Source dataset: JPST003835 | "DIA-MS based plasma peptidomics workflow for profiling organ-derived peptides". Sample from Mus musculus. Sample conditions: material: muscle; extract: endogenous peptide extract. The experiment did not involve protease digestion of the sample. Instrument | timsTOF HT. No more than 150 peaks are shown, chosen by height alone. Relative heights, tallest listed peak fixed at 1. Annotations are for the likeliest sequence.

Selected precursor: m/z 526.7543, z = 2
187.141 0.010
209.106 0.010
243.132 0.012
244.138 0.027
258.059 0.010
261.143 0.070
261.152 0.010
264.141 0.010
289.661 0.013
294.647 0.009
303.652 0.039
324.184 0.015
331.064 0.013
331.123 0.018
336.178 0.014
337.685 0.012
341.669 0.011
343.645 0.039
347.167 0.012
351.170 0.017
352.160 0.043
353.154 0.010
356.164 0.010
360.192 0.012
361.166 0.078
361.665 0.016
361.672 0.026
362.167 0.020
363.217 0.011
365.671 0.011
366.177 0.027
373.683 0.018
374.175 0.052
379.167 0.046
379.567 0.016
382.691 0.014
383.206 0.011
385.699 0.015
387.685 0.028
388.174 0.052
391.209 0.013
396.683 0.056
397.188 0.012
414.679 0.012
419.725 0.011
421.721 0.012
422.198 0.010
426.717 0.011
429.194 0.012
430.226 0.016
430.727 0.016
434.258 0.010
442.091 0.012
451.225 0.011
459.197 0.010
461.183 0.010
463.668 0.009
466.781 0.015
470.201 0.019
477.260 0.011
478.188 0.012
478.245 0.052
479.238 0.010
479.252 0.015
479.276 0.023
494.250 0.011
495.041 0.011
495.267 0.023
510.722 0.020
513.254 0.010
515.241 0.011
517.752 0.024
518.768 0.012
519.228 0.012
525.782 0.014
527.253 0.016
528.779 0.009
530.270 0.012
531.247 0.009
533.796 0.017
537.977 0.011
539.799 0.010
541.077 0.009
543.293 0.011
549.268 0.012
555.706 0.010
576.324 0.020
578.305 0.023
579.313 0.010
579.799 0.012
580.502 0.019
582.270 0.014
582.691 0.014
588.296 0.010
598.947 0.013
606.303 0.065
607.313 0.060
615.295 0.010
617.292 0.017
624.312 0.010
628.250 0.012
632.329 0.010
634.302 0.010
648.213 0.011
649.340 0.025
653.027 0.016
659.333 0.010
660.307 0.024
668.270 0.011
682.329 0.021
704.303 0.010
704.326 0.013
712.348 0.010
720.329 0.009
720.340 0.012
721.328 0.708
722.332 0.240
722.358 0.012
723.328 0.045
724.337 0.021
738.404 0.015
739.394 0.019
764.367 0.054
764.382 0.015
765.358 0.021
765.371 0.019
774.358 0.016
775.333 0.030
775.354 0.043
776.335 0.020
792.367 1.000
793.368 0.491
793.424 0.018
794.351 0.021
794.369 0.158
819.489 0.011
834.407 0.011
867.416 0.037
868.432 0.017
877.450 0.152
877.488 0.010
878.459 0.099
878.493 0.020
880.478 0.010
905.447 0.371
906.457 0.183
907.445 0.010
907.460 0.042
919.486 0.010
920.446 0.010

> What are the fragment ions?
261.143 is y(2)+ +LE, 244.138 is b(2)+ +SR, 391.209 is b(3)+ +F, 478.245 is b(4)+ +S, 606.303 is b(5)+ +Q, 303.652 is b(5)++, 721.328 is b(6)+ +D, 361.166 is b(6)++, 792.367 is b(7)+ +A, 396.683 is b(7)++, 905.447 is b(8)+ +L, 243.132 is y(2)-H2O+, 429.194 is y(4)-H2O+, 374.175 is b(3)-NH3+, 588.296 is b(5)-H2O+, 294.647 is b(5)-H2O++, 704.303 is b(6)-NH3+, 352.160 is b(6)-H2O++, 774.358 is b(7)-H2O+, 775.333 is b(7)-NH3+, 387.685 is b(7)-H2O++, 388.174 is b(7)-NH3++, 363.217 is a(3)+, 578.305 is a(5)+, 764.367 is a(7)+, 877.450 is a(8)+, 517.752 is prec-H2O++, 331.123 is int SQD, 361.665 is b(6)++ isotope, 397.188 is b(7)++ isotope, 479.252 is b(4)+ isotope, 579.313 is a(5)+ isotope, 722.332 is b(6)+ isotope, 765.371 is a(7)+ isotope, 776.335 is b(7)-NH3+ isotope, 793.368 is b(7)+ isotope, 794.369 is b(7)+ 2nd isotope, 878.459 is a(8)+ isotope, 906.457 is b(8)+ isotope, 907.460 is b(8)+ 2nd isotope

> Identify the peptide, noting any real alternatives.
SRFSQDALE (confident)

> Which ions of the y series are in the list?
y2.

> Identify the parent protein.
Seminal vesicle secretory protein 4 (Svs4, P18419), residues 105 to 113.

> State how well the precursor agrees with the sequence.
Taking 526.7540 as the calculated m/z, the error equals +0.6 ppm.

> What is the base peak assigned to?
m/z 792.367, ion b(7)+, the first 7 residues (SRFSQDA), charge 1+.